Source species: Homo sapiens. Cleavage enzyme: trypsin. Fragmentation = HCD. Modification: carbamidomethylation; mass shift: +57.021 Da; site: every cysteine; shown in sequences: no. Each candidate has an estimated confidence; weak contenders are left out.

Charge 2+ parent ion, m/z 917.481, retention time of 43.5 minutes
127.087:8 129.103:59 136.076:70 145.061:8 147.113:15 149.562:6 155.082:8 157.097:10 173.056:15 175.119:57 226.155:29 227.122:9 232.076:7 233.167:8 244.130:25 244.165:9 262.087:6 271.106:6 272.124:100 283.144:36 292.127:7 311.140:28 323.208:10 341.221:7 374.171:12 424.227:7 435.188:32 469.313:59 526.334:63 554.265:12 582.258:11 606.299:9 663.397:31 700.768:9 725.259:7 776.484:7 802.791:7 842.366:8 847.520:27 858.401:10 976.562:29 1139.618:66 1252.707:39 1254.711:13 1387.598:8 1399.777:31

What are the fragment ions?
147.113	y1+
469.313	y4+
526.334	y5+
663.397	y6+
776.484	y7+
847.520	y8+
976.562	y9+
1139.618	y10+
1252.707	y11+
1399.777	y12+
173.056	b2+
272.124	b3+
435.188	b4+
582.258	b5+
858.401	b7+
129.103	y1-H2O+
145.061	a2+
244.130	a3+
554.265	a5+
127.087	internal GP-CO
155.082	internal GP
157.097	internal GV
226.155	internal PK
283.144	internal YF-CO
311.140	internal YF
323.208	internal PPK
424.227	internal YFL
136.076	Imm-Y

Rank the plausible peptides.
{"DGVYFLYEALHGPPKK": "99%"}

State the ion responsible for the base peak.
Identity of m/z 272.124: b3+ - the first 3 residues (DGV), charge 1+.

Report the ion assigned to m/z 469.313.
m/z 469.313 is y4+: the last 4 residues (PPKK), charge 1+.